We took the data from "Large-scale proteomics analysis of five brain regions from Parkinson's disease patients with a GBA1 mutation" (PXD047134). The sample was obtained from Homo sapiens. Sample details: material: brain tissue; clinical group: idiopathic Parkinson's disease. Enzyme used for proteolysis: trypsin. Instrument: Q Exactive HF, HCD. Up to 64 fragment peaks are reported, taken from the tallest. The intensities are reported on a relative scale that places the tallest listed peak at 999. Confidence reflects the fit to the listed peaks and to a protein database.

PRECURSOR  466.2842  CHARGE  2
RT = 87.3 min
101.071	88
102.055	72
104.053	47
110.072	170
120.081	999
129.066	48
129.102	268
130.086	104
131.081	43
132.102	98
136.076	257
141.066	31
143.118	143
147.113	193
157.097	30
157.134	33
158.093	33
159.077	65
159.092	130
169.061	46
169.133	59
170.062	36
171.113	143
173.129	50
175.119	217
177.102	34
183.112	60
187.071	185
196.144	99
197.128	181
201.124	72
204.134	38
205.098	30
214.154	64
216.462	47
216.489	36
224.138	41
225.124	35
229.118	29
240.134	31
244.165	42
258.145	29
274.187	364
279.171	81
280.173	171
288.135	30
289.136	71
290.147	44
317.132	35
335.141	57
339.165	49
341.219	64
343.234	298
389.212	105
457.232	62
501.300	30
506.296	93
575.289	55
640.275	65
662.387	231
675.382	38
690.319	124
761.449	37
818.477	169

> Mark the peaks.
147.11: y1, 343.23: y3, 506.30: y4, 662.39: y6, 761.45: y7, 818.48: y8, 171.11: b2, 129.10: y1-H2O, 130.09: y1-NH3, 143.12: a2, 136.08: immonium Y

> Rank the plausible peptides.
LGVGVYPVK 0.99